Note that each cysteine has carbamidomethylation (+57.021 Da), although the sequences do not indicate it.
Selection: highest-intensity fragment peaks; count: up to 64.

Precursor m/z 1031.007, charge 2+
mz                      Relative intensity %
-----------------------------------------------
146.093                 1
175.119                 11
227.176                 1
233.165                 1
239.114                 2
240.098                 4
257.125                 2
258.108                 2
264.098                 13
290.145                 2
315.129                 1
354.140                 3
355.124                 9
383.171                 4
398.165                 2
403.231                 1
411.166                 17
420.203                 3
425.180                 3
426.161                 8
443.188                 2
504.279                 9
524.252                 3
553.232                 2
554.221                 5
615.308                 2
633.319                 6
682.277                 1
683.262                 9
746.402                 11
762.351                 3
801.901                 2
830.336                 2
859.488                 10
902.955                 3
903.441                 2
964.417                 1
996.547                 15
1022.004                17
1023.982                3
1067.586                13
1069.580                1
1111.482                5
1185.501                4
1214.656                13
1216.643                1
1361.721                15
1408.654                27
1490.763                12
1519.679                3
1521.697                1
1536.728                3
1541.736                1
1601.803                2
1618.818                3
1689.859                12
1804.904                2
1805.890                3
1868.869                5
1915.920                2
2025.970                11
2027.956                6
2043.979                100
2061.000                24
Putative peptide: QQDAQEFFAHLLETIDR (high)
Chemical formula: C91H137N25O30; Share of listed intensity explained: 53%; Protein: Ubiquitin carboxyl-terminal hydrolase (NEMVEDRAFT_v1g78936, A7REZ3); Residues: 407-423; Organism: Nematostella vectensis; Observed mass: 2059.999 Da; Order not fixed by the main ion series: none
Peak assignments: y1 at 175.119, internal LL at 227.176, b2-H2O at 239.114, b2-NH3 at 240.098, b2 at 257.125, internal QE at 258.108, y2 at 290.145, internal QDA at 315.129, b3-H2O at 354.140, b3-NH3 at 355.124, y3 at 403.231, b4-H2O at 425.180, b4-NH3 at 426.161, b4 at 443.188, y4 at 504.279, b5-H2O at 553.232, b5-NH3 at 554.221, y5-H2O at 615.308, y5 at 633.319, b6-H2O at 682.277, b6-NH3 at 683.262, y6 at 746.402, b7-NH3 at 830.336, y7 at 859.488, y15++ at 902.955, y8 at 996.547, p-H2O++ at 1022.004, y9 at 1067.586, b10-NH3 at 1185.501, y10 at 1214.656, y11 at 1361.721, y12 at 1490.763, y13-NH3 at 1601.803, y13 at 1618.818, y14 at 1689.859, b16-H2O at 1868.869, y16-NH3 at 1915.920, p at 2061.000

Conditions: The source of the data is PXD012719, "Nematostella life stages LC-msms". The origin of the sample is Nematostella vectensis. Cleavage enzyme: trypsin. MS instrument: Q Exactive. Charge deconvolution was applied to those fragments whose charge was readable.